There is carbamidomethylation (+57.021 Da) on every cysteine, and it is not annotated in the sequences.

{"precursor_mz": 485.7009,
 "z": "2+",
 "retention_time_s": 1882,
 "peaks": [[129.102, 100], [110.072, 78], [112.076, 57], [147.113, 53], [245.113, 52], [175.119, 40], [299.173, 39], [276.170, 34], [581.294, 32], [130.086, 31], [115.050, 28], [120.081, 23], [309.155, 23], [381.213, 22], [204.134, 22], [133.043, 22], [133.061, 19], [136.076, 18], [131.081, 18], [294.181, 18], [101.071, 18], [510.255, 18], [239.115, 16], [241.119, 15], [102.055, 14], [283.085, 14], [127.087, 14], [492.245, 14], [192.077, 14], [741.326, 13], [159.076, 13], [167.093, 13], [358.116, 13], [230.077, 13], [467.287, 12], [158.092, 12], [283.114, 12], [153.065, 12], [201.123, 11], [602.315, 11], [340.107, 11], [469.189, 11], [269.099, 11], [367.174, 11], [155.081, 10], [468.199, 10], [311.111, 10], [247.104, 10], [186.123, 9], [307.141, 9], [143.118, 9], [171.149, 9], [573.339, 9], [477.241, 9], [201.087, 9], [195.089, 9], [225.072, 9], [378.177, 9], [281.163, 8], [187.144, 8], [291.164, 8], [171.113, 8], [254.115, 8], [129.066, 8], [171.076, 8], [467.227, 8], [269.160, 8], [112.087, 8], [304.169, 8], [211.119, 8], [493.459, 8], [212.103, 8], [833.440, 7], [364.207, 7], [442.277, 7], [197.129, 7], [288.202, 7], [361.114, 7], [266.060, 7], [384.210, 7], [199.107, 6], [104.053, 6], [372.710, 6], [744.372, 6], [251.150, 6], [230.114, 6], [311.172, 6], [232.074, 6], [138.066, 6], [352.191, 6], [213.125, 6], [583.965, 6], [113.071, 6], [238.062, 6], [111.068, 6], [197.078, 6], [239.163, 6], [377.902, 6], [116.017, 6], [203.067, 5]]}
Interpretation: GGDCAESFK 99%
Mods: only the fixed ones
Formula: C39H59N11O16S
Theoretical neutral mass: 969.3862 Da
Precursor error: +1.1 ppm
Explained intensity: 30%
Backbone bonds with an ion: 7 of 8
Observed mass: 969.387 Da
Order not shown by the fragments: none
Assigned peaks:
  102.055 Imm-E
  115.050 b2
  120.081 Imm-F
  129.102 y1-18
  130.086 y1-17
  133.043 Imm-C(cam)
  147.113 y1
  230.077 b3
  276.170 y2-18
  294.181 y2
  381.213 y3
  492.245 y4-18
  510.255 y4
  581.294 y5
  741.326 y6

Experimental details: Taxon: Arabidopsis thaliana. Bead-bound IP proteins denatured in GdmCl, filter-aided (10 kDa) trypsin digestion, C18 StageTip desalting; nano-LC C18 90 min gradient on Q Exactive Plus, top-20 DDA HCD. Sample details: genotype: FER-GFP transgenic; treatment: FER-GFP pull-down. The protease here was trypsin. The instrument in this experiment was Q Exactive Plus; ions were fragmented by HCD.